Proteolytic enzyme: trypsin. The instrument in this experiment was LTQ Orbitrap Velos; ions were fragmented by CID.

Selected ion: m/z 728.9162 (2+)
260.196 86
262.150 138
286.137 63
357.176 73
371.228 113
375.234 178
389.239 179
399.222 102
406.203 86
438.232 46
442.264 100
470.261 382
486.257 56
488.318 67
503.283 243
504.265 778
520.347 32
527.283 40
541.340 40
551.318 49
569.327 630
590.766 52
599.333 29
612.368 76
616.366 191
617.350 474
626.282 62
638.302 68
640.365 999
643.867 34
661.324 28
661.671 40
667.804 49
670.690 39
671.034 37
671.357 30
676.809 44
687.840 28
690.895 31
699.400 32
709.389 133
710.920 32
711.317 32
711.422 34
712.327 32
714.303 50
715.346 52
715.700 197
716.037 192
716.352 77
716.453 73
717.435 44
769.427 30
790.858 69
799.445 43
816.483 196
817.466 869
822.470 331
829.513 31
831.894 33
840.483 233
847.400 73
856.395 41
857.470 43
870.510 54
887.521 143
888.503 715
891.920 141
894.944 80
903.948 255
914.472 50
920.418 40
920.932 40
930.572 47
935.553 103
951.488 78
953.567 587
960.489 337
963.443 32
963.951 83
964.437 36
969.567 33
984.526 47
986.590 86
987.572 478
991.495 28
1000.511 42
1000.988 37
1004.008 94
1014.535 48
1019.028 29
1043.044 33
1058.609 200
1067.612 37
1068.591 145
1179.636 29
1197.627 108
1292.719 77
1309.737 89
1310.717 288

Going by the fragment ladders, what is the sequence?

Neutral mass 1455.818 Da (precursor m/z 728.9162, 2+).

y ladder as read from the C-terminus, with water plus a proton (19.018) as the base:
y2 260.196: +241.178 = a mass that would fit K + L/I
y3 389.239: +129.043 = E
y4 504.265: +115.026 = perhaps D
y5 617.350: +113.085 = L/I
y7 817.466: +200.116 = a mass that would fit L/I + S, or T + V
y8 888.503: +71.037 = A
y9 987.572: +99.069 = V
y10 1058.609: +71.037 = A
Delta (MH+ - last y): 398.22 = a gap, left open

b series (read from the N-terminus; start 1.007, a proton):
b 286.137: +285.130 = a mass that would fit E + R, or V + W
b 399.222: +113.085 = L/I
b 470.261: +71.039 = A
b 569.327: +99.066 = V
b 640.365: +71.038 = A
b 840.483: +200.118 = a mass that would fit L/I + S, or T + V
b 953.567: +113.084 = L/I
b 1068.591: +115.024 = perhaps D
b 1197.627: +129.036 = E
b 1310.717: +113.090 = L/I
Remainder from the last b ion to MH+ minus water: 128.10 = K

Together the steps give [gap 285.130]LAVA[gap 200.118]L[gap 115.024]ELK, with each open stretch written as its mass. L = Leu or Ile.

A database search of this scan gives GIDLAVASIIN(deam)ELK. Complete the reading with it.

Gap 285.130 -> GID (285.132)
Gap 200.118 -> SI (200.116)
Gap 115.024 -> N(deam) (115.027)
Its calculated mass is 1455.818 Da, and the precursor gives 1455.818.

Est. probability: 99%
Identified fragments: {"260.20": "y2 +LK", "389.24": "y3 +E", "504.27": "y4 +N(deam)", "617.35": "y5 +I", "817.47": "y7 +SI", "888.50": "y8 +A", "987.57": "y9 +V", "1058.61": "y10 +A", "643.87": "y12 2+ +DL", "286.14": "b3 +GID", "399.22": "b4 +L", "470.26": "b5 +A", "569.33": "b6 +V", "640.37": "b7 +A", "840.48": "b9 +SI", "953.57": "b10 +I", "1068.59": "b11 +N(deam)", "1197.63": "b12 +E", "1310.72": "b13 +L", "371.23": "y3-H2O", "486.26": "y4-H2O", "599.33": "y5-H2O", "969.57": "y9-H2O", "551.32": "b6-H2O", "709.39": "b8-H2O", "822.47": "b9-H2O", "935.55": "b10-H2O", "1179.64": "b12-H2O", "1292.72": "b13-H2O", "442.26": "a5", "612.37": "a7"}